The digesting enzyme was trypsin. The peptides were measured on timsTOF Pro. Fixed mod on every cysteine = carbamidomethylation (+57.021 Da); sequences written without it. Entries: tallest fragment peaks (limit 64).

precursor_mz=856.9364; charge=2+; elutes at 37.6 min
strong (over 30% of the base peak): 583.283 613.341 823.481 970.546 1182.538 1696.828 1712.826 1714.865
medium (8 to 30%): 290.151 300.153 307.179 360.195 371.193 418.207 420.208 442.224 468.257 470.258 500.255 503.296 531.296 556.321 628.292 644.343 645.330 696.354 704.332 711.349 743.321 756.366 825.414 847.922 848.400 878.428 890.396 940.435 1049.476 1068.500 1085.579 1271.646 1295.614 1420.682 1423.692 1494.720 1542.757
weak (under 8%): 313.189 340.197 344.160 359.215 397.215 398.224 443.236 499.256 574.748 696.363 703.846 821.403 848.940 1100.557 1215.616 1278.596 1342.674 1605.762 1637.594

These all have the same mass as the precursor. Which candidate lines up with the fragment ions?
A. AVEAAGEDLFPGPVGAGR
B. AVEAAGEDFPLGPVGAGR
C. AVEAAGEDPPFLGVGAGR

(B)

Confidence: almost certain
Fragment assignments:
  300.153 b3
  360.195 y4
  371.193 b4
  442.224 b5
  499.256 b6
  556.321 y6
  613.341 y7
  628.292 b7
  743.321 b8
  821.403 y17^2+
  823.481 y9
  847.922 precursor-H2O^2+
  890.396 b9
  970.546 y10
  1085.579 y11
  1271.646 y13
  1342.674 y14
  1542.757 y16
Likely co-fragmented peptide: AFAQLNQDEIDAGLHA (2+, m/z 856.92): b3 290.151, y3 340.197, b4 418.207, y5 468.257, b5 531.296, y6 583.283, y7 696.363, y8 825.414, y9 940.435, y10 1068.500, y11 1182.538, y14 1494.720